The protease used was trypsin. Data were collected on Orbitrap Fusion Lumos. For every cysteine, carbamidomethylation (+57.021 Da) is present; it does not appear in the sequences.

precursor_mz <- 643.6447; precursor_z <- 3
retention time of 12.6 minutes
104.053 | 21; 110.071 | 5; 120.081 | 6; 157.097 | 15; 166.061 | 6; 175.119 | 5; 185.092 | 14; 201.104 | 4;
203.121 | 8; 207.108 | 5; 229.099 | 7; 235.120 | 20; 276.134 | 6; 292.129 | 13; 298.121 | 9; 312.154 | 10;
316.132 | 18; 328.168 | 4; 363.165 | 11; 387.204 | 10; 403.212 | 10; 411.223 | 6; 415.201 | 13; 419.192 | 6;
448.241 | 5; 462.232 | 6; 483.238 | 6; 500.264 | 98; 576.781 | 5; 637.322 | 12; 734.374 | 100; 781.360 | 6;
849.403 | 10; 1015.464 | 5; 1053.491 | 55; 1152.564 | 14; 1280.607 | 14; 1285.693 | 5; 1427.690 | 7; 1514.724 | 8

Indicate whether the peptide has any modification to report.
No.

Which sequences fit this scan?
SPMVSFGAVGFDPHPPMR (very strong)

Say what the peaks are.
175.12 = y1, 403.21 = y3, 500.26 = y4, 637.32 = y5, 734.37 = y6, 849.40 = y7, 1053.49 = y9, 1152.56 = y10, 576.78 = y10++, 1280.61 = y12, 1427.69 = y13, 1514.72 = y14, 185.09 = b2, 316.13 = b3, 415.20 = b4, 483.24 = y4-NH3, 298.12 = b3-H2O, 157.10 = a2, 387.20 = a4, 201.10 = int. PM-CO, 229.10 = int. PM, 235.12 = int. PH, 276.13 = int. FGA, 292.13 = int. SFG, 328.17 = int. PMV, 363.17 = int. SFGA, 419.19 = int. VGFD, 104.05 = imm. M, 110.07 = imm. H, 120.08 = imm. F

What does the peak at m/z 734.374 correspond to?
The peak at m/z 734.374 is the ion y6, which here means the last 6 residues (PHPPMR), charge 1+.

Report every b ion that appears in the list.
b2, b3 and b4.